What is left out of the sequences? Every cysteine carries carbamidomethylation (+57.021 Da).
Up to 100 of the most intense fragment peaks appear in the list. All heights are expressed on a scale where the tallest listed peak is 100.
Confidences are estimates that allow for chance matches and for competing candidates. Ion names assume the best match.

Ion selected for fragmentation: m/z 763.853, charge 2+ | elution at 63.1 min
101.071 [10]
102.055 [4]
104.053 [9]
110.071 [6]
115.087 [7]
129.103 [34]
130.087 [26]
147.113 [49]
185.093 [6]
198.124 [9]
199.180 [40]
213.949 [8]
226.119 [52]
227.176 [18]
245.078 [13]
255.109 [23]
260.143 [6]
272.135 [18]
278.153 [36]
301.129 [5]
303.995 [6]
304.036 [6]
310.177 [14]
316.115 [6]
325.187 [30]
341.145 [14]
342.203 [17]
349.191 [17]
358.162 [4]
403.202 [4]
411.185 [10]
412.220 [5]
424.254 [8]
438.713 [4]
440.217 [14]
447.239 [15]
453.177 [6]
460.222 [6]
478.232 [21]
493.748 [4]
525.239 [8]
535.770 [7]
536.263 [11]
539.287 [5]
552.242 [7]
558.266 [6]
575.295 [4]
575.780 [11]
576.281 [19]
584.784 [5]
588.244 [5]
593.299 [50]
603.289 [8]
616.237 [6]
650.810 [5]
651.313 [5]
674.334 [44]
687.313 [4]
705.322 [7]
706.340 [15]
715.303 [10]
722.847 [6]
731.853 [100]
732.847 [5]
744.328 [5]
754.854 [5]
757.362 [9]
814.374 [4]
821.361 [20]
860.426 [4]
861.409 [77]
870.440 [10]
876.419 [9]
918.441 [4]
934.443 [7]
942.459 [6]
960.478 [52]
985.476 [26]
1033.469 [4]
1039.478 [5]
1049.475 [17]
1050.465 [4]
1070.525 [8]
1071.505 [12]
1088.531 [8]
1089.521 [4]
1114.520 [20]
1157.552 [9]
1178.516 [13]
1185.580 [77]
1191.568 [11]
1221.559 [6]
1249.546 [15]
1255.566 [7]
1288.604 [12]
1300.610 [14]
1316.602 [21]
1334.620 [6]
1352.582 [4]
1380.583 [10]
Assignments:
102.055	E immonium
104.053	M immonium
129.103	y1-H2O
130.087	y1-NH3
147.113	y1
255.109	b2-NH3
260.143	y2-H2O
272.135	b2
278.153	y2
316.115	DEA internal
349.191	y3
358.162	IDE internal
411.185	b7^2+
453.177	AYAM[+15.9949] internal
460.222	y4-H2O
478.232	y4
525.239	b9^2+
575.295	a5
603.289	b5
674.334	b6
706.340	y6
731.853	parent-CH4SO^2+
754.854	parent-H2O^2+
757.362	b7-CH4SO
821.361	b7
934.443	b8
985.476	b9-CH4SO
1049.475	b9
1114.520	b10-CH4SO
1178.516	b10
1191.568	y11-CH4SO
1221.559	a11
1249.546	b11
1255.566	y11
1380.583	b12
Sequence: DRPAYAM[+15.9949]IDEAMK
Probability: 99%
Also possible: n/a
Elemental formula: C64H103N17O22S2 | Calculated monoisotopic mass: 1525.6905 Da | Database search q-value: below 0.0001
Likely also present: ILDPQVVGEEHYK/2 at m/z 763.90, with b2 227.176, y2 310.177, b3 342.203, y4 576.281, y5 705.322, y7 861.409, y8 960.478, y9 1088.531, y11 1300.610

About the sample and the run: Material from Helicobacter cinaedi CCUG 18818 = ATCC BAA-847 was analysed. Proteome of Helicobacter cinaedi strain BAA-847 was profiled under standard culture conditions and after 24 h infection of M1-type macrophages derived from donor blood, to find proteins linked to pathogenicity and foam cell formation. Sample details: strain: ATCC BAA-847. Protease: trypsin. These spectra were measured on Q Exactive HF.